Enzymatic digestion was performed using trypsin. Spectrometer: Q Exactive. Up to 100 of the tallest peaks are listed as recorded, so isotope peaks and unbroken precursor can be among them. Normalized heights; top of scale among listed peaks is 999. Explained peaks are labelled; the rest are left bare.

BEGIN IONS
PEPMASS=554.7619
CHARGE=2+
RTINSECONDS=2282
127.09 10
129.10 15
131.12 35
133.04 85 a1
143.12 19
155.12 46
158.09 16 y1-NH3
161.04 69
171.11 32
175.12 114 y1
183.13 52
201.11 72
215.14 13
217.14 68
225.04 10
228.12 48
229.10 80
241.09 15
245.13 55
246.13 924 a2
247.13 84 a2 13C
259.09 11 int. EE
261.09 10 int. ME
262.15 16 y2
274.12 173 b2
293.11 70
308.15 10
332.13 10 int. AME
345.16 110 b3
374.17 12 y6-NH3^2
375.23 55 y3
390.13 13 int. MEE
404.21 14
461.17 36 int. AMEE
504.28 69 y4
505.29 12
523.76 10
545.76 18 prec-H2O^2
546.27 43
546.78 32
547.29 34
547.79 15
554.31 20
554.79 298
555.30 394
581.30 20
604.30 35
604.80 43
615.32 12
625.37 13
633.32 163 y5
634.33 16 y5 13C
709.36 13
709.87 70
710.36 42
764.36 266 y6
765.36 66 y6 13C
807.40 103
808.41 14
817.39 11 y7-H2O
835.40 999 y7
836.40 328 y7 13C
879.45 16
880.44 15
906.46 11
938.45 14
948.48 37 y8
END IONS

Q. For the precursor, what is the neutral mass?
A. Evaluating 2 × (m/z − 1.00728) gives 1107.509 Da.

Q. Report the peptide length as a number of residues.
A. A total of 9 residues.

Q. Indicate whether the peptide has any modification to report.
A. Yes, report carbamidomethylation on C1.

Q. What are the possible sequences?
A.
#1 C[+57.0215]IAMEEISR (prob. 99%)

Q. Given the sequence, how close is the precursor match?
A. The m/z should be 554.7599 in theory, so the error is +3.6 ppm.

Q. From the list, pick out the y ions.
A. y1, y2, y3, y4, y5, y6, y7 and y8.

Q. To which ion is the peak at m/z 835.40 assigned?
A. It is y7 at m/z 835.40: the last 7 residues (AMEEISR), charge 1+.

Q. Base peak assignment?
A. The ion observed at m/z 835.40 is y7. It represents the last 7 residues (AMEEISR), charge 1+.